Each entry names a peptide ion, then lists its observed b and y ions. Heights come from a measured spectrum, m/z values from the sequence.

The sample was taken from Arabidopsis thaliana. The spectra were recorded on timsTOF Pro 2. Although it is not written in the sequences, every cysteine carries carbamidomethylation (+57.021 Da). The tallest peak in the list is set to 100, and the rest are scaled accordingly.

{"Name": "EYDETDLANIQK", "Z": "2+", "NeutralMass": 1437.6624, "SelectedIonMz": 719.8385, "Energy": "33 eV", "mz_array": [275.171,408.140,502.298,537.183,573.336,638.230,686.420,801.446,902.494,937.379,1031.537,1146.564], "intensity_array": [55.5,75.6,96.6,61.3,89.1,59.7,64.7,70.6,100.0,16.0,45.4,58.0], "ann": ["y2","b3","y4","b4","y5","b5","y6","y7","y8","b8","y9","y10"]}

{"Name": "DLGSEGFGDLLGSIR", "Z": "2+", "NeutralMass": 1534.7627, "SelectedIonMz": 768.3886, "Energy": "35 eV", "mz_array": [229.118,286.140,432.257,502.214,545.341,559.236,658.425,706.304,773.452,830.473,977.541,1034.563,1163.605,1250.638], "intensity_array": [100.0,77.8,39.7,44.8,58.7,41.2,34.0,35.1,47.9,24.2,23.7,49.0,49.0,27.8], "ann": ["b2","b3","y4","b5","y5","b6","y6","b7","y7","y8","y9","y10","y11","y12"]}

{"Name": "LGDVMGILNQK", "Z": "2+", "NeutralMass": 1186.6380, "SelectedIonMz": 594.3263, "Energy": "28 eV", "mz_array": [385.208,389.214,502.298,573.270,615.382,672.404,803.444,902.513,1017.540], "intensity_array": [84.4,95.4,66.1,100.0,62.4,75.2,65.1,71.6,62.4], "ann": ["b4","y3","y4","b6","y5","y6","y7","y8","y9"]}

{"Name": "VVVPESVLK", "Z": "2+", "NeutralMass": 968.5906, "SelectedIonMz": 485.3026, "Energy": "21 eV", "mz_array": [446.297,575.340,672.393,771.461,823.492,870.529], "intensity_array": [27.1,36.2,100.0,60.6,39.4,56.1], "ann": ["y4","y5","y6","y7","b8","y8"]}

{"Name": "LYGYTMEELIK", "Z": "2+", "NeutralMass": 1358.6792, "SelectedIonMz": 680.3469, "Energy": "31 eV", "mz_array": [277.155,334.176,497.239,502.324,631.366,762.407,863.454,987.413,1026.518,1083.539,1246.602], "intensity_array": [100.0,75.3,53.9,55.2,50.6,34.4,81.2,50.6,33.1,46.1,45.5], "ann": ["b2","b3","b4","y4","y5","y6","y7","b8","y8","y9","y10"]}